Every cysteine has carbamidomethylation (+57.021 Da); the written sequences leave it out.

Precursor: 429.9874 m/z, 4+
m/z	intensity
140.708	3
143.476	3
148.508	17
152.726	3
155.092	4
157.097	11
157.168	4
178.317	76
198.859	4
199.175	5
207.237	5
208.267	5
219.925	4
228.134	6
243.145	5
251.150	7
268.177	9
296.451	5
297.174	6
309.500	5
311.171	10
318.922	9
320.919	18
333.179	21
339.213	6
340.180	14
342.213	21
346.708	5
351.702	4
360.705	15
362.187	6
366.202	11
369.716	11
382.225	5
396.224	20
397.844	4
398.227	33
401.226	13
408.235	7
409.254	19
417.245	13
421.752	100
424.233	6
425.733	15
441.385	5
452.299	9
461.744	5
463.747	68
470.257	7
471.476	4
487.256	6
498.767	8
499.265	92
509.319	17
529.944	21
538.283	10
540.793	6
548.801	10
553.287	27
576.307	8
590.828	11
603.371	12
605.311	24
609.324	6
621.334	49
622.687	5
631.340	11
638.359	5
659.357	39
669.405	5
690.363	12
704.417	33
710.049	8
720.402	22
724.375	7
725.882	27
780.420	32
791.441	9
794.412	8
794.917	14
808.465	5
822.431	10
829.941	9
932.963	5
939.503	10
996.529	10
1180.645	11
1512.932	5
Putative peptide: LHALGEVAMGLAHEIR
P(correct): 0.99
Also possible: none close
Modified residues: none | Formula: C75H125N23O21S | Monoisotopic mass: 1715.9141 Da | Precursor mass error: +3.7 ppm | Explained intensity: 58% | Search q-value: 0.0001 | Measured neutral mass: 1715.920 Da | Order taken from the database: E14-I15
Identified fragments:
m/z 417.245: y3
m/z 369.716: y6 2+
m/z 398.227: y7 2+
m/z 463.747: y8 2+
m/z 309.500: y8 3+
m/z 499.265: y9 2+
m/z 333.179: y9 3+
m/z 548.801: y10 2+
m/z 366.202: y10 3+
m/z 401.226: z3
m/z 538.283: z4
m/z 609.324: z5
m/z 540.793: z10 2+
m/z 605.311: z11 2+
m/z 690.363: z13 2+
m/z 725.882: z14 2+
m/z 794.412: z15 2+
m/z 529.944: z15 3+
m/z 251.150: b2
m/z 621.334: b6
m/z 311.171: b6 2+
m/z 720.402: b7
m/z 360.705: b7 2+
m/z 791.441: b8
m/z 396.224: b8 2+
m/z 461.744: b9 2+
m/z 268.177: c2
m/z 339.213: c3
m/z 452.299: c4
m/z 509.319: c5
m/z 638.359: c6
m/z 808.465: c8
m/z 939.503: c9
m/z 470.257: c9 2+
m/z 996.529: c10
m/z 498.767: c10 2+
m/z 1180.645: c12
m/z 590.828: c12 2+
m/z 659.357: c13 2+
m/z 780.420: c15 2+
m/z 351.702: b7-H2O 2+
m/z 425.733: prec-NH3 4+
m/z 794.917: z15 2+ 13C

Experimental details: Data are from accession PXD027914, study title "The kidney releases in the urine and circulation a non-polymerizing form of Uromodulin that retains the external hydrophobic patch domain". The proteins had been digested by trypsin. The fragments were produced by EThcD.